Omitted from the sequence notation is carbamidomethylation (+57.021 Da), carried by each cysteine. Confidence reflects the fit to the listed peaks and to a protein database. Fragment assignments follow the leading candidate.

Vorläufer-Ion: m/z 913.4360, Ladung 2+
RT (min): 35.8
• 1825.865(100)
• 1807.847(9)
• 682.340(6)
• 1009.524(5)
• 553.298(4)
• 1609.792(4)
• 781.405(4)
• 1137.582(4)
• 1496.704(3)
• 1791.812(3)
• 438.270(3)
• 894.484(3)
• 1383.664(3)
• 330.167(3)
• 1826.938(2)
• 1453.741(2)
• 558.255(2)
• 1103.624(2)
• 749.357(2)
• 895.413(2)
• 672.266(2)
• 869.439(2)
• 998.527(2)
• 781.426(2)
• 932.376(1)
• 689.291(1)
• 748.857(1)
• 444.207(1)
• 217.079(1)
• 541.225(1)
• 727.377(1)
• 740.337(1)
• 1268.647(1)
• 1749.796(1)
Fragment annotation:
| m/z | ion |
|---|---|
| 438.270 | y3 |
| 553.298 | y4 |
| 682.340 | y5 |
| 781.405 | y6 |
| 894.484 | y7 |
| 1009.524 | y8 |
| 1137.582 | y9 |
| 1496.704 | y12 |
| 748.857 | y12++ |
| 1609.792 | y13 |
| 217.079 | b2 |
| 330.167 | b3 |
| 444.207 | b4 |
| 558.255 | b5 |
| 689.291 | b6 |
| 932.376 | b8 |
| 740.337 | y12-NH3++ |
| 541.225 | b5-NH3 |
| 672.266 | b6-NH3 |
| 1825.865 | precursor |
| 749.357 | y12++ isotope |
Proposed sequence: SELNNMQDLVEDYKK, probability 0.99
Chemical formula: C77H124N20O29S
Intensity explained: 83%
Cleavages seen: 11 of 14
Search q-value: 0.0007
Species: Homo sapiens
Precursor neutral mass: 1824.857 Da
Termini: one end was not made by the enzyme

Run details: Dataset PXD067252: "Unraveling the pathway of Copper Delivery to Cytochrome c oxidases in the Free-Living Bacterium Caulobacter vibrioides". Sample from Caulobacter vibrioides NA1000. The sample: strain: NA1000; material: whole cells. Protein digestion was performed with trypsin. The data come from timsTOF Pro.